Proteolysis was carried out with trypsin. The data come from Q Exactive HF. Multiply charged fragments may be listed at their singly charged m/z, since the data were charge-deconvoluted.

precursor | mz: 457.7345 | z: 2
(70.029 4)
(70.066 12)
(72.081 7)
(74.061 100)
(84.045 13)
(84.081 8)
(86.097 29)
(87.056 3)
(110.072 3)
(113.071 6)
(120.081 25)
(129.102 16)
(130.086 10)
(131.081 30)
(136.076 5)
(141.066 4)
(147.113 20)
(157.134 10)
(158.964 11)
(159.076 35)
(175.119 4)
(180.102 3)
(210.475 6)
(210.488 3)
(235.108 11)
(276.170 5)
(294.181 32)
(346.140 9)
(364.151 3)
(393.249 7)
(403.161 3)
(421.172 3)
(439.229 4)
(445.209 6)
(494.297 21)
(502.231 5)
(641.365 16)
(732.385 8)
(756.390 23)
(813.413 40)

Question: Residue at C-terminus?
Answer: Lysine, K.

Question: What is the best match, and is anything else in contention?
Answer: TGN(deam)FTVFK 0.99

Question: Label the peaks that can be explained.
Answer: 147.113 = y1+, 294.181 = y2+, 393.249 = y3+, 494.297 = y4+, 641.365 = y5+, 756.390 = y6+, 813.413 = y7+, 159.076 = b2+, 421.172 = b4+, 129.102 = y1-H2O+, 130.086 = y1-NH3+, 276.170 = y2-H2O+, 141.066 = b2-H2O+, 403.161 = b4-H2O+, 74.061 = a1+, 131.081 = a2+, 346.140 = int N(deam)FT-H2O, 364.151 = int N(deam)FT, 72.081 = imm(V), 84.081 = imm(K-NH3), 120.081 = imm(F)